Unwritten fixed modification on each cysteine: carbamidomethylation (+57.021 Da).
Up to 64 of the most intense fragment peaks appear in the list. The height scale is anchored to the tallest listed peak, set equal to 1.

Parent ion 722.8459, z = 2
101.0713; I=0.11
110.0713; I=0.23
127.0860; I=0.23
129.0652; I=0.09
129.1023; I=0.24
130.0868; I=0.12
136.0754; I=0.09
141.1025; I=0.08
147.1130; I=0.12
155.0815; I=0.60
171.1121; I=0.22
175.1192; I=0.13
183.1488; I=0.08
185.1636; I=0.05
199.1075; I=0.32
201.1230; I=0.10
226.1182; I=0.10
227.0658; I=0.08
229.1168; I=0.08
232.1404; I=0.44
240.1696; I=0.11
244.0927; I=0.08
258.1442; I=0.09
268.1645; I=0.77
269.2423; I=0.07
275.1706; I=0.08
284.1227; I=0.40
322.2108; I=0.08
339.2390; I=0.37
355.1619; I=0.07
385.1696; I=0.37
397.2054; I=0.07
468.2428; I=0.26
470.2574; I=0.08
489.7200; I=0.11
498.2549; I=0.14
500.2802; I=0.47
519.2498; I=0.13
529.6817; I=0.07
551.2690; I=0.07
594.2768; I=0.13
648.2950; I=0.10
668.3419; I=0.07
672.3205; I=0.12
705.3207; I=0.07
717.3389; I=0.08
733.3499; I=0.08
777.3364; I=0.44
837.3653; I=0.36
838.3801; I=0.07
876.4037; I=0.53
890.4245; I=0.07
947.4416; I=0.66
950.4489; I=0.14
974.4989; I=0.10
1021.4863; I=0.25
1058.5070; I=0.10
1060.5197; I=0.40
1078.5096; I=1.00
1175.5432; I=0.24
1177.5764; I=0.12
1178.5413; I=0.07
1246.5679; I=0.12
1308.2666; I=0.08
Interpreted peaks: y1 +R = 175.1192, y2 +G = 232.1404, y5 +TAD = 519.2498, y6 +E = 648.2950, y7 +E = 777.3364, y8 +V = 876.4037, y9 +A = 947.4416, y10 +L = 1060.5197, y11 +D = 1175.5432, y13^2+ +PA = 672.3205, b2 +TP = 199.1075, b4 +AD = 385.1696, b5 +L = 498.2549, a2 = 171.1121, a5 = 470.2574, internal-ADG = 244.0927, internal-PAD = 284.1227, internal-PADL = 397.2054, internal-PADLA = 468.2428
Leading candidate: TPADLAVEETADGR [99%]
Modifications: none; Chemical formula: C59H97N17O25; Calculated monoisotopic mass: 1443.6842 Da; Mass error: -4.8 ppm; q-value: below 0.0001; From protein: Btz domain-containing protein (TRIADDRAFT_57294, B3RZ17); Measured neutral mass: 1443.677 Da; Residues whose order the peaks leave open: T10-D12
Probable co-eluting peptide: GPLVGAIDQGTSSSR/2 at m/z 722.87, with b2 = 155.0815, b3 = 268.1645, y8 = 837.3653, y9 = 950.4489, y10 = 1021.4863, y11 = 1078.5096, y12 = 1177.5764

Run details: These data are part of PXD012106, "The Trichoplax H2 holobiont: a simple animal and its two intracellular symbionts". Sampled organism(s): Trichoplax sp. H2. Sample conditions: material: whole animals. The protein sample was treated with trypsin for digestion. Instrument: Q Exactive; fragmentation: HCD.